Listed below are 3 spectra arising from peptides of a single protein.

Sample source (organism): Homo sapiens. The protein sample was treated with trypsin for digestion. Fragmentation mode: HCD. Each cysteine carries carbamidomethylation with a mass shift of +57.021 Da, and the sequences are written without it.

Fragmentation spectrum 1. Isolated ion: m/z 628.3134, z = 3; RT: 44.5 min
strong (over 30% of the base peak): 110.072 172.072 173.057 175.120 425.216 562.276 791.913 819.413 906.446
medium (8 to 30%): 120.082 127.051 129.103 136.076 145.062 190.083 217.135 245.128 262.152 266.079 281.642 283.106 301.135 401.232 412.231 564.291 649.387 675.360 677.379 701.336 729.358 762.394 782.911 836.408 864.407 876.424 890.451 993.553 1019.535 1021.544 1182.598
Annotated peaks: 175.120 -> y1 +R, 262.152 -> y2 +S, 425.216 -> y3 +Y, 562.276 -> y4 +H, 281.642 -> y4^2, 675.360 -> y5 +I, 762.394 -> y6 +S, 819.413 -> y7 +G, 906.446 -> y8 +S, 1019.535 -> y9 +I, 1182.598 -> y10 +Y, 791.913 -> y13^2 +PFR, 173.057 -> b2 +DG, 701.336 -> b6, 864.407 -> b7 +Y, 245.128 -> y2-NH3, 782.911 -> y13-H2O^2, 283.106 -> b3-H2O, 145.062 -> a2, 836.408 -> a7, 401.232 -> int. PFR, 677.379 -> int. PFRYI, 110.072 -> imm H, 120.082 -> imm F, 136.076 -> imm Y
First choice: DGQPFRYISGSIHYSR 0.99

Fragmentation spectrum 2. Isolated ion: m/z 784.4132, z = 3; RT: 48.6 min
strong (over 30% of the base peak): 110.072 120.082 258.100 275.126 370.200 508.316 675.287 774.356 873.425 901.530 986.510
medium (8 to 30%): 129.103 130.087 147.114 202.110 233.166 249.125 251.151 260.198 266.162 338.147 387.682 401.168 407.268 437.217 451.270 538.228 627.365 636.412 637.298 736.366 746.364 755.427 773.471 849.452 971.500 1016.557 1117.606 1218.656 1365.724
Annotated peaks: 147.114 -> y1 +K, 260.198 -> y2 +L, 407.268 -> y3 +F, 508.316 -> y4 +T, 636.412 -> y5 +K, 773.471 -> y6 +H, 901.530 -> y8 +GA, 451.270 -> y8^2, 1016.557 -> y9 +D, 1117.606 -> y10 +T, 1218.656 -> y11 +T, 1365.724 -> y12 +F, 275.126 -> b2 +HH, 675.287 -> b6, 338.147 -> b6^2, 774.356 -> b7 +V, 387.682 -> b7^2, 873.425 -> b8 +V, 437.217 -> b8^2, 986.510 -> b9 +L, 129.103 -> y1-H2O, 130.087 -> y1-NH3, 370.200 -> b3-H2O, 746.364 -> a7, 249.125 -> int. FT, 251.151 -> int. HL, 266.162 -> int. HK, 401.168 -> int. LGDD, 110.072 -> imm H, 120.082 -> imm F
First choice: HHLGDDVVLFTTDGAHKTFLK 0.99

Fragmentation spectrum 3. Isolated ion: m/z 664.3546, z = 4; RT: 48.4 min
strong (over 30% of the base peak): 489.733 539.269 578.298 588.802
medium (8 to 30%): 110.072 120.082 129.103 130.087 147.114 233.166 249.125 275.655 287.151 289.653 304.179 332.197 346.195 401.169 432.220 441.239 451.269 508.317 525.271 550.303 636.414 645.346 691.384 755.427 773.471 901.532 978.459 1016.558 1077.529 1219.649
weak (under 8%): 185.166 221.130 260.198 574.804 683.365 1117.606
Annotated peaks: 147.114 -> y1 +K, 260.198 -> y2 +L, 508.317 -> y4 +TF, 636.414 -> y5 +K, 773.471 -> y6 +H, 901.532 -> y8 +GA, 451.269 -> y8^2, 1016.558 -> y9 +D, 1117.606 -> y10 +T, 683.365 -> y12^2 +FT, 304.179 -> b2 +FR, 441.239 -> b3 +H, 578.298 -> b4 +H, 289.653 -> b4^2, 691.384 -> b5 +L, 346.195 -> b5^2, 432.220 -> b7^2 +GD, 978.459 -> b8 +D, 489.733 -> b8^2, 1077.529 -> b9 +V, 539.269 -> b9^2, 588.802 -> b10^2 +V, 645.346 -> b11^2 +L, 129.103 -> y1-H2O, 130.087 -> y1-NH3, 550.303 -> y10-H2O^2, 287.151 -> b2-NH3, 221.130 -> int. FT-CO, 249.125 -> int. FT, 401.169 -> int. LGDD, 110.072 -> imm H, 120.082 -> imm F
First choice: FRHHLGDDVVLFTTDGAHKTFLK 0.99

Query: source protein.
Beta-galactosidase (GLB1, P16278).

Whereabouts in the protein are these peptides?
DGQPFRYISGSIHYSR (44-59), FRHHLGDDVVLFTTDGAHKTFLK (207-229), HHLGDDVVLFTTDGAHKTFLK (209-229).

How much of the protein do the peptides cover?
39 of 677 residues covered (6%).